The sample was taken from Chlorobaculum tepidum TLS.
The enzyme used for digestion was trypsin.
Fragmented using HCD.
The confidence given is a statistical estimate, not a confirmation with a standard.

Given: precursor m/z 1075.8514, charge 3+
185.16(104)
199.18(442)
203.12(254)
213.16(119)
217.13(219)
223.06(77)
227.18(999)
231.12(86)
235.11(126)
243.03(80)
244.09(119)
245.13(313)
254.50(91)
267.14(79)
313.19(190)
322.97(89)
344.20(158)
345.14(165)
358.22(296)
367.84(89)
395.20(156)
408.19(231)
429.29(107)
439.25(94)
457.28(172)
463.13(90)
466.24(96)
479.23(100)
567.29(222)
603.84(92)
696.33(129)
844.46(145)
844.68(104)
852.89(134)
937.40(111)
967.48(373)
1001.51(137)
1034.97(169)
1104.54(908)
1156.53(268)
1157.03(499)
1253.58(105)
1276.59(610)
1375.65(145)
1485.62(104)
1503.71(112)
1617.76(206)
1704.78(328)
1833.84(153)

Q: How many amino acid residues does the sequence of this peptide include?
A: Its length is 30 residues.

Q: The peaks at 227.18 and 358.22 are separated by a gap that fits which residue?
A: The distance between the peaks is 131.04, which fits the residue mass of methionine (M), 131.04.

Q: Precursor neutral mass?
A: In daltons, 3224.532, from (m/z − 1.00728) × 3.

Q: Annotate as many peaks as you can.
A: 395.20 (y3), 466.24 (y4), 567.29 (y5), 696.33 (y6), 967.48 (y9), 1104.54 (y10), 1276.59 (y12), 1375.65 (y13), 1503.71 (y14), 1617.76 (y16), 1704.78 (y17), 852.89 (y17^2), 1833.84 (y18), 1156.53 (y22^2), 227.18 (b2), 358.22 (b3), 457.28 (b4), 199.18 (a2), 429.29 (a4), 185.16 (int VL-CO), 203.12 (int MV-CO), 213.16 (int VL), 217.13 (int PF-CO), 231.12 (int MV), 235.11 (int YA), 244.09 (int DQ), 245.13 (int PF), 344.20 (int LMV), 345.14 (int DQT), 408.19 (int PFY), 479.23 (int PFYA), 1157.03 (y22^2 M+1)

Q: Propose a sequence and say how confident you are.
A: LLMVLDQTPFYAESGGQVGDHGTLETAGYR
Reliability: firm, 99%
Alternatives: none